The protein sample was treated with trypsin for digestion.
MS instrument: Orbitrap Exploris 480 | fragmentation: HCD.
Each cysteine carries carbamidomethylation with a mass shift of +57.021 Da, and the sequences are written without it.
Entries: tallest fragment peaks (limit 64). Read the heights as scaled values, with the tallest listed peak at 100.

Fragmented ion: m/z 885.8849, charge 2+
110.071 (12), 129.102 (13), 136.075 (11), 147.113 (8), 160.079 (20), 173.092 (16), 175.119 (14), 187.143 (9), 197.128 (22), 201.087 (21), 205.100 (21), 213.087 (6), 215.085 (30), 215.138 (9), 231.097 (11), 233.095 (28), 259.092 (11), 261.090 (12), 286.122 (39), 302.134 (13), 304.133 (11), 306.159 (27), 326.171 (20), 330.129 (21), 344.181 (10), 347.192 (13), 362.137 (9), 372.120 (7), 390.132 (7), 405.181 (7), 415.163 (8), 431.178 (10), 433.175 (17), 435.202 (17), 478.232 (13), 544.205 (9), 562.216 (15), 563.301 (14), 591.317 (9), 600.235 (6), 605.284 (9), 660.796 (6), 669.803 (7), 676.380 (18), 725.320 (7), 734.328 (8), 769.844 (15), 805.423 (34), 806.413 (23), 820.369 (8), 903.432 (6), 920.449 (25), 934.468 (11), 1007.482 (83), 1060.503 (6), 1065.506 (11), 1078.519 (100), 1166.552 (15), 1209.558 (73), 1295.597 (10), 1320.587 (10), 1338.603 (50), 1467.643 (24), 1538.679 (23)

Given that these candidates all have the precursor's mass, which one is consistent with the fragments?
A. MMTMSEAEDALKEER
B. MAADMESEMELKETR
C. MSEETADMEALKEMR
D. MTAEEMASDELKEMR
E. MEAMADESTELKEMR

Answer: D
Matched b and y ion counts: 4 for A, 2 for B, 7 for C, 22 for D and 8 for E.

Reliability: 99%
Fragment matches:
- 173.092: internal-TA
- 175.119: y1
- 201.087: internal-AE
- 205.100: a2
- 215.085: b2-18
- 231.097: internal-EE-28
- 233.095: b2
- 259.092: internal-EE
- 261.090: internal-EM
- 286.122: b3-18
- 302.134: internal-TAE
- 304.133: b3
- 306.159: y2
- 330.129: internal-AEE
- 372.120: internal-EEM-18
- 390.132: internal-EEM
- 405.181: a4
- 415.163: b4-18
- 431.178: internal-TAEE
- 433.175: b4
- 435.202: y3
- 544.205: b5-18
- 562.216: b5
- 563.301: y4
- 605.284: y10(2+)
- 660.796: y11-18(2+)
- 669.803: y11(2+)
- 676.380: y5
- 725.320: y12-18(2+)
- 734.328: y12(2+)
- 769.844: y13(2+)
- 805.423: y6
- 820.369: y14(2+)
- 920.449: y7
- 1007.482: y8
- 1060.503: y9-18
- 1078.519: y9
- 1209.558: y10
- 1320.587: y11-18
- 1338.603: y11
- 1467.643: y12
- 1538.679: y13
Looks chimeric with: LTEMETMQSQLMAEK (2+), giving y1 147.113, b2 215.138, b3 344.181, y3 347.192, y4 478.232, y5 591.317, y7 806.413, y8 934.468, y9 1065.506, y10 1166.552, y11 1295.597